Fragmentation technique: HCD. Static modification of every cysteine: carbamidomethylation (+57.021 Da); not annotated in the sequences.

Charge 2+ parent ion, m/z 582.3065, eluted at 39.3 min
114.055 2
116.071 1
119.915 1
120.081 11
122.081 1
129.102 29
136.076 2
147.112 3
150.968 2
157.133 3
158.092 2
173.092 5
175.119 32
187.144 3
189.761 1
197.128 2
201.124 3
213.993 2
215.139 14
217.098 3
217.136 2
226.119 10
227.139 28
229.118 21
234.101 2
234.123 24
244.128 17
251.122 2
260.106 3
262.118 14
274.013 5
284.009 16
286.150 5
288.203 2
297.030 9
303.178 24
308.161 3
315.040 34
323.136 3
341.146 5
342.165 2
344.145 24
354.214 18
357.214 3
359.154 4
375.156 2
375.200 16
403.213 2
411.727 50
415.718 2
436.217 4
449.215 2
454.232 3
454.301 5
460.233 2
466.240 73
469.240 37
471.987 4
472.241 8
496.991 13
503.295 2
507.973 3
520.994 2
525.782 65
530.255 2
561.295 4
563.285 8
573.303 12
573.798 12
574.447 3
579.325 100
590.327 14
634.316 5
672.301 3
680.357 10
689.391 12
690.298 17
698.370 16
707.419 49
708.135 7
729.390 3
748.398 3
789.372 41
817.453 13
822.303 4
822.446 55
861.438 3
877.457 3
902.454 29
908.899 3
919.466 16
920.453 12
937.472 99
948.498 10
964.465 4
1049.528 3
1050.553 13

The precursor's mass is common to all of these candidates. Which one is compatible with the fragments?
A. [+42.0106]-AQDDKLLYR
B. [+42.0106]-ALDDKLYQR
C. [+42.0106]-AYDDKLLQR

Final answer: B, [+42.0106]-ALDDKLYQR.

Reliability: secure, 99%
Ions assigned:
114.055 → b1
136.076 → imm. Y
158.092 → y1-NH3
175.119 → y1
201.124 → internal LD-CO
227.139 → b2
229.118 → internal LD
244.128 → internal DK
286.150 → y2-NH3
303.178 → y2
342.165 → b3
344.145 → internal LDD
354.214 → y5++
357.214 → internal DKL
359.154 → internal DDK
403.213 → y6-NH3++
411.727 → y6++
449.215 → y3-NH3
460.233 → y7-H2O++
466.240 → y3
469.240 → y7++
472.241 → internal LDDK
525.782 → y8++
573.303 → parent-H2O++
573.798 → parent-NH3++
579.325 → y4
680.357 → b6-H2O
698.370 → b6
707.419 → y5
822.446 → y6
861.438 → b7
919.466 → y7-H2O
920.453 → y7-NH3
937.472 → y7
1050.553 → y8